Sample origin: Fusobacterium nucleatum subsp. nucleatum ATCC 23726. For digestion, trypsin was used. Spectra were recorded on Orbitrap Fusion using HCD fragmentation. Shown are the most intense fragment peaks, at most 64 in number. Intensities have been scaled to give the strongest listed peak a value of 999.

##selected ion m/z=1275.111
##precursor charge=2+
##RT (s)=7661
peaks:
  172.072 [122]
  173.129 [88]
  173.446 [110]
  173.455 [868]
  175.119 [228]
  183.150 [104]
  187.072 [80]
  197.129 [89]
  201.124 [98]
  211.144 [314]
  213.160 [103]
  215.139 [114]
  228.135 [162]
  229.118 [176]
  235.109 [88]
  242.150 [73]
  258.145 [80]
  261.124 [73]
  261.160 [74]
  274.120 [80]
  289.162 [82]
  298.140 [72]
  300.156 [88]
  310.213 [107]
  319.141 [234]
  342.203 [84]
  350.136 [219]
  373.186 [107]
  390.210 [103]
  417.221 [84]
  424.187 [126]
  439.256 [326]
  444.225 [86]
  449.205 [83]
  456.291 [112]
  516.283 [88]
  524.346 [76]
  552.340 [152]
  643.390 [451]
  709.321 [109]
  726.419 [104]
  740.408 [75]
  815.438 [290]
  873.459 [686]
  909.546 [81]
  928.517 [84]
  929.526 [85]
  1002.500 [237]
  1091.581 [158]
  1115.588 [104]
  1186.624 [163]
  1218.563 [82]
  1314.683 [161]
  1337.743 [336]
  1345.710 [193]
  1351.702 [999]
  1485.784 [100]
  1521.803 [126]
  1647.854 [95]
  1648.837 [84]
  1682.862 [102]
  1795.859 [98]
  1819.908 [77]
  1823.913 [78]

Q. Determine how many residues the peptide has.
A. The peptide is 22 residues long.

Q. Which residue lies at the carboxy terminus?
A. The residue is arginine (R).

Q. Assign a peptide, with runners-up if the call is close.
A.
  GEYVSFANC(cam)GLPYYIGDIIQNR 99%

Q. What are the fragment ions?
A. [(175.119, "y1"), (187.072, "b2"), (289.162, "y2"), (342.203, "internal DII"), (350.136, "b3"), (417.221, "y3"), (424.187, "internal PYY"), (449.205, "b4"), (643.390, "y5"), (709.321, "internal PYYIGD"), (740.408, "y6-H2O"), (815.438, "y7"), (928.517, "y8"), (929.526, "y8 13C"), (1091.581, "y9"), (1351.702, "y11"), (1521.803, "y13")]

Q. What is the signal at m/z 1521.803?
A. m/z 1521.803 = y13; the last 13 residues (GLPYYIGDIIQNR), charge 1+.

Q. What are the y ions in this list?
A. y1, y2, y3, y5, y7, y8, y9, y11 and y13.